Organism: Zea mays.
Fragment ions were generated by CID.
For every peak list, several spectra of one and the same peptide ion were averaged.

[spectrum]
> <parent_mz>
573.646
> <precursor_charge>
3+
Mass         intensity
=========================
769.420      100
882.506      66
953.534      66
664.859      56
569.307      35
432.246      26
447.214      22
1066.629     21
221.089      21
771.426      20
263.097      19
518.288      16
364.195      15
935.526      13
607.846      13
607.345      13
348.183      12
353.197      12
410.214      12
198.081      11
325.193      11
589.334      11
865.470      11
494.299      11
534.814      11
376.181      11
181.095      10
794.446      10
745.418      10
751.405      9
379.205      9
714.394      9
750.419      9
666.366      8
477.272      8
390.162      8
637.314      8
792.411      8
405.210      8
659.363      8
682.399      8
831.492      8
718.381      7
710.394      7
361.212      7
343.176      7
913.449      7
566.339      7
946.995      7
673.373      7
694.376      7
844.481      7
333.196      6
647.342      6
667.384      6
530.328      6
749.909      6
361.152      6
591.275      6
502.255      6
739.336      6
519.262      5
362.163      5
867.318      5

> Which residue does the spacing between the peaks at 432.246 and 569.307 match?
The difference is 137.061, which corresponds to histidine (H), residue mass 137.059.

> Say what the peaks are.
361.212 y_3, 432.246 y_4, 569.307 y_5, 682.399 y_6, 769.420 y_7, 882.506 y_8, 953.534 y_9, 477.272 y_9++, 1066.629 y_10, 607.345 y_11++, 664.859 y_12++, 714.394 y_13++, 749.909 y_14++, 221.089 b_2, 751.405 y_7-H2O, 865.470 y_8-NH3, 935.526 y_9-H2O, 263.097 internal DF, 362.163 internal VDF, 376.181 internal DFL, 447.214 internal DFLA, 607.846 y_11++ iso1, 750.419 y_14++ iso1

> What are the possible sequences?
GYAVDFLAISLHAVSR
Confidence in the match: almost certain
Competing matches: none found

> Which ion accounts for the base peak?
The identity of the m/z 769.420 peak is y_7: the last 7 residues (SLHAVSR), charge 1+.

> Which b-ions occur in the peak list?
b2.

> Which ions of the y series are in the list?
y3, y4, y5, y6, y7, y8, y9, y10, y11, y12, y13 and y14.

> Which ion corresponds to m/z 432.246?
m/z 432.246 is labelled y_4, which refers to the last 4 residues (AVSR), charge 1+.